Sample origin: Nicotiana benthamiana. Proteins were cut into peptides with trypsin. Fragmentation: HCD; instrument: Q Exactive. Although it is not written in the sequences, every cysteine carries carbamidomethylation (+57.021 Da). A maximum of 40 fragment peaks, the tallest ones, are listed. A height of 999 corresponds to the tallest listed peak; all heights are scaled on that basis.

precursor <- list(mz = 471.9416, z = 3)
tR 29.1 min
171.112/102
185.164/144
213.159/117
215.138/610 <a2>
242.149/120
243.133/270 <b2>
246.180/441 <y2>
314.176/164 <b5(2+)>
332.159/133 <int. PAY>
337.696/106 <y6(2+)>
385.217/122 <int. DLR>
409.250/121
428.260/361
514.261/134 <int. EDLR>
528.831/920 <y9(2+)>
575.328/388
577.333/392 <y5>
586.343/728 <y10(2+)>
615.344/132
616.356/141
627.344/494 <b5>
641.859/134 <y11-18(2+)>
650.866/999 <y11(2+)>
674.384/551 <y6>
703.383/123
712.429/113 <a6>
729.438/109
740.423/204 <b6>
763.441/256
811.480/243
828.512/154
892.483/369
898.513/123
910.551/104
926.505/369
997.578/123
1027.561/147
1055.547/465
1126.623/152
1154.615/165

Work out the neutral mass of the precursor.
Take the m/z, subtract 1.00728, multiply what remains by 3, and you get 1412.803 Da.

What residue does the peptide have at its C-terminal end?
K = lysine.

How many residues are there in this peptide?
A total of 12 residues.

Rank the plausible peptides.
- LEDLRIPPAYVK - high

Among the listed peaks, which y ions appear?
y2, y5, y6, y9, y10 and y11.

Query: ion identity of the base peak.
The annotation at m/z 650.866 is y11(2+), which stands for the last 11 residues (EDLRIPPAYVK), charge 2+.